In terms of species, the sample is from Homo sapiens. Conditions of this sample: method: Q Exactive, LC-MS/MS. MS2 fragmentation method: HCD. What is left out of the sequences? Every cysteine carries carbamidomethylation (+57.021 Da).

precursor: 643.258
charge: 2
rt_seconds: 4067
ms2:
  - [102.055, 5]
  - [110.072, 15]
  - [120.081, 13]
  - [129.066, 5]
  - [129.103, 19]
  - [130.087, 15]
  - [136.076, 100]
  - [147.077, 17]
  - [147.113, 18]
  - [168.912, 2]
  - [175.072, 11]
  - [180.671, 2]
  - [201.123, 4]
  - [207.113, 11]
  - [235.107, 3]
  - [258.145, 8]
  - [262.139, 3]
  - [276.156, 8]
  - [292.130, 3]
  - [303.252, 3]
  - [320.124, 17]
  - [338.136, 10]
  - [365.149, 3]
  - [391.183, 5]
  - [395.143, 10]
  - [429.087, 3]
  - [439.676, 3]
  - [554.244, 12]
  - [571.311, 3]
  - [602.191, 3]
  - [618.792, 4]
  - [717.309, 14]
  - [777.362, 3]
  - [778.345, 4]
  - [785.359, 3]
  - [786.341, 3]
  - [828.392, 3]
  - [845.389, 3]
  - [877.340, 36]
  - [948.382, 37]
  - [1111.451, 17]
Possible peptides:
- SSYACYYDEK [0.99]
Elemental formula: C56H76N12O21S; Monoisotopic mass: 1284.4969 Da; Bond coverage: 8 of 9; Species: Homo sapiens; Order not shown by the fragments: none
Interpreted peaks: 147.113 (y1) | 276.156 (y2) | 391.183 (y3) | 554.244 (y4) | 717.309 (y5) | 877.340 (y6) | 948.382 (y7) | 1111.451 (y8) | 175.072 (b2) | 338.136 (b3) | 129.103 (y1-H2O) | 130.087 (y1-NH3) | 258.145 (y2-H2O) | 320.124 (b3-H2O) | 147.077 (a2) | 207.113 (internal YA-CO) | 235.107 (internal YA) | 395.143 (internal YAC) | 602.191 (internal CYYD) | 102.055 (immonium E) | 136.076 (immonium Y)